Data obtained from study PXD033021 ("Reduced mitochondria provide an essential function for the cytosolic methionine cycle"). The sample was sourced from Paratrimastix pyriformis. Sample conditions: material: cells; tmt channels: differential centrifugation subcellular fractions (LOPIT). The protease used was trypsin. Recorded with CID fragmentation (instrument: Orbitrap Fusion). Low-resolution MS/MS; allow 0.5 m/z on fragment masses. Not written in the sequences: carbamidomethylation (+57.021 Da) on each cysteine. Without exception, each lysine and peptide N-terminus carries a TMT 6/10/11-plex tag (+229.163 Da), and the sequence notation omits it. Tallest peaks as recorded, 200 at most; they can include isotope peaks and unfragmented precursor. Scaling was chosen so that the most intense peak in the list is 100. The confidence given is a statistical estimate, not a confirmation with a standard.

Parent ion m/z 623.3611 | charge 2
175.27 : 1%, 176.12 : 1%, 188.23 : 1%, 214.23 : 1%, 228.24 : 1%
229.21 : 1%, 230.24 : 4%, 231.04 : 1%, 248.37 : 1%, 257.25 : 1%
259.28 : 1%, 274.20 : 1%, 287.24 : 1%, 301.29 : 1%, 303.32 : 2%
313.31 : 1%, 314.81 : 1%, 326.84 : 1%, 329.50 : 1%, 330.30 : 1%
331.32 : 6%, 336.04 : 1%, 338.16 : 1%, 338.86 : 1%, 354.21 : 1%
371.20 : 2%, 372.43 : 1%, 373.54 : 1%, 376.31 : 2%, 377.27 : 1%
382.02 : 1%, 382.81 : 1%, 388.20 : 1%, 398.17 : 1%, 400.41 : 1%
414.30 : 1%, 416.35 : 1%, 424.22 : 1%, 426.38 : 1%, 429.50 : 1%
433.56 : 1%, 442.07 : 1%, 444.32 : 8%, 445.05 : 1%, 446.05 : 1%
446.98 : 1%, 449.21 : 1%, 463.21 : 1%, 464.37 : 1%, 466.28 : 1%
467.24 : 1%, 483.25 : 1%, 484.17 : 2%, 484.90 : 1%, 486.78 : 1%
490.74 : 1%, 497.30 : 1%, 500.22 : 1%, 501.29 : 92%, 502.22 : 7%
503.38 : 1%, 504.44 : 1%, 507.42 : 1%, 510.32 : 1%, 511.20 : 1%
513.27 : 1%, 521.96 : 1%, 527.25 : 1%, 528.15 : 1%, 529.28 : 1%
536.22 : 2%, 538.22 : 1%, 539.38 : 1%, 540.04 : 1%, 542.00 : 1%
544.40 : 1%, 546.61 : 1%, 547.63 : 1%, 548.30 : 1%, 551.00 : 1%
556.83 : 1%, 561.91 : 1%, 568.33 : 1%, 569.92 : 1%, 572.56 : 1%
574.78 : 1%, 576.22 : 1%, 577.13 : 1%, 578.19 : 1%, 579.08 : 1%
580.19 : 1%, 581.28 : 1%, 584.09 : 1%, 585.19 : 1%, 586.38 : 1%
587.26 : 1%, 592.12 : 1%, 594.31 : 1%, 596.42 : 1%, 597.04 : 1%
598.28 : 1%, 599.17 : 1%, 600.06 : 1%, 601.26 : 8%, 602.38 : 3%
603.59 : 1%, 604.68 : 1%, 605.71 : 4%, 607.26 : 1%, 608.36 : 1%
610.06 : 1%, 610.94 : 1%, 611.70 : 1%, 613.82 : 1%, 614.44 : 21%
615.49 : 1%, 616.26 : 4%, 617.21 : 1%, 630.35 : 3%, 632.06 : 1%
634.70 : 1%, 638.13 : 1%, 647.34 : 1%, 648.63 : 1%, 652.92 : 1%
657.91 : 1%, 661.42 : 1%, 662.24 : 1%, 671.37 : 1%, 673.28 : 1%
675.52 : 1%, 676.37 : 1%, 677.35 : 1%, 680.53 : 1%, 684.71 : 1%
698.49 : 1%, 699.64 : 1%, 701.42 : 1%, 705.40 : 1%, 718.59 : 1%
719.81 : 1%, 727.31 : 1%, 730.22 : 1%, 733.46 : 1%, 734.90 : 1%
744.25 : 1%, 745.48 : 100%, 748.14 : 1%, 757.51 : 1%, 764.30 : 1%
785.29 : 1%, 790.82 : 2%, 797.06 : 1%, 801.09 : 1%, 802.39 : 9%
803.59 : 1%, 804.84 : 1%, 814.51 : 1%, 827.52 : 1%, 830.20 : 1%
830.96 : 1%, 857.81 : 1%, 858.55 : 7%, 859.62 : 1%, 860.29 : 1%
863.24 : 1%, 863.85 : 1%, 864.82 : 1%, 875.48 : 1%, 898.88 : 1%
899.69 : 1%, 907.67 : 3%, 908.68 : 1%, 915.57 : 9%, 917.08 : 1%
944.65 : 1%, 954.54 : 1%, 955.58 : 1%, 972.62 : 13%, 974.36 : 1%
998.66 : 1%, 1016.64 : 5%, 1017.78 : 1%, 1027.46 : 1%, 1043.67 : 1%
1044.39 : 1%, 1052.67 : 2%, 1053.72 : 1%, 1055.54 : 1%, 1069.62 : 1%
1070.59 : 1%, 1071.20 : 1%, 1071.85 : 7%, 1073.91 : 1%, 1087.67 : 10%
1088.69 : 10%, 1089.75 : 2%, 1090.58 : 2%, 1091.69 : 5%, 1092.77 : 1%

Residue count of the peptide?
Number of residues: 8.

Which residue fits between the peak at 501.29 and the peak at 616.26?
Gap of 114.97 observed, consistent with residue mass 115.03 for aspartate (D).

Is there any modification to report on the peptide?
The answer is no.

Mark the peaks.
501.29 = y4, 616.26 = y5, 802.39 = y6, 915.57 = y7, 331.32 = b1, 444.32 = b2, 630.35 = b3, 745.48 = b4, 858.55 = b5, 972.62 = b6, 1071.85 = b7, 371.20 = y3-NH3, 614.44 = p-H2O^2, 502.22 = y4+i, 617.21 = y5+i, 803.59 = y6+i, 859.62 = b5+i

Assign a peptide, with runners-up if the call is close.
TLWDINVR (confidence 99%)

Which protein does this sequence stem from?
3-beta hydroxysteroid dehydrogenase (PAPYR_2135, A0ABQ8UQW1), residues 90 to 97.

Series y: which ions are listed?
y4, y5, y6 and y7.

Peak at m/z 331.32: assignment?
The ion b1 accounts for m/z 331.32: the first residue (T), charge 1+.

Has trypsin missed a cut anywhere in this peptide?
None were missed.